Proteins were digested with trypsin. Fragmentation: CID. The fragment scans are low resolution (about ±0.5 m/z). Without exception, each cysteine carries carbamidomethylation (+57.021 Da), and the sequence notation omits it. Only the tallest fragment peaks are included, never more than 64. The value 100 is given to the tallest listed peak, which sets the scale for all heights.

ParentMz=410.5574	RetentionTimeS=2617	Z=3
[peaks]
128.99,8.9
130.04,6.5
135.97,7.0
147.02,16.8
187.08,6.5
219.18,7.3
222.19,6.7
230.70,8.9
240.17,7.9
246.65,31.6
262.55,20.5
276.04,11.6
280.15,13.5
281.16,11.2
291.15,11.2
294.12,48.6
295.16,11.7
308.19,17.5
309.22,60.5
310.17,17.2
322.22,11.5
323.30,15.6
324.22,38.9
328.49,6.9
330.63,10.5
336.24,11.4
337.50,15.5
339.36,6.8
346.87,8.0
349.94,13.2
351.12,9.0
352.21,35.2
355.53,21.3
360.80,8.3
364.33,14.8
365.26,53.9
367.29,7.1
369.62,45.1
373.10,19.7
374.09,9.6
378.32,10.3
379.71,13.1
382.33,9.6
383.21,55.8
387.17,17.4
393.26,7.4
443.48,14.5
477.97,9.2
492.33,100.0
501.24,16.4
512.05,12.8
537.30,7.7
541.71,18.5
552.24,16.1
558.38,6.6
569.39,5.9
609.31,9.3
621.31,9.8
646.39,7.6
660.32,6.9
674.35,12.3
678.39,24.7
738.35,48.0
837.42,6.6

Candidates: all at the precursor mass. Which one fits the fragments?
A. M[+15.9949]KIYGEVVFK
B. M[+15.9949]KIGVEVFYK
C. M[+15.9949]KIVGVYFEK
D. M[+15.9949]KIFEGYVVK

M[+15.9949]KIYGEVVFK, listed as A. The matched b and y ions number 16 for A, 8 for B, 6 for C and 7 for D.

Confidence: 0.99
Peaks accounted for: 135.97: Imm-Y, 147.02: y1, 246.65: y4 2+, 276.04: b2, 294.12: y2, 360.80: b6-H2O 2+, 369.62: b6 2+, 393.26: y3, 477.97: y8 2+, 492.33: y4, 541.71: y9 2+, 552.24: b4, 609.31: b5, 621.31: y5, 660.32: y6-H2O, 678.39: y6, 738.35: b6, 837.42: b7